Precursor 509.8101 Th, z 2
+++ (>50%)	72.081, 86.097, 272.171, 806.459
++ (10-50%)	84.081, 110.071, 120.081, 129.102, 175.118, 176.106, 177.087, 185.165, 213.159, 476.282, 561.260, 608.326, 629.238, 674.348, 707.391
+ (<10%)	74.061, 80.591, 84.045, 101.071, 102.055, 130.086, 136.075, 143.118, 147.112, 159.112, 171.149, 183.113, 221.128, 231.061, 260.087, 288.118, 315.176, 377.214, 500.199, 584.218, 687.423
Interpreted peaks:
147.112	y1+ +K
608.326	y6+
707.391	y7+ +V
806.459	y8+ +V
213.159	b2+ +VI
129.102	y1-H2O+
130.086	y1-NH3+
185.165	a2+
72.081	Imm-V
84.081	Imm-K-NH3
86.097	Imm-L/I
Rank 1: VIVVSSSLSK
Probability: 0.90
Next best: none
PTMs: none; Formula: C45H83N11O15; Calculated mass: 1017.6070 Da; Share of listed intensity explained: 51%; Bonds covered: 4 of 9; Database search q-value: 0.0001

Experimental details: Taxonomy: Schistosoma mansoni. Proteins were proteolysed with trypsin. MS used: Q Exactive HF.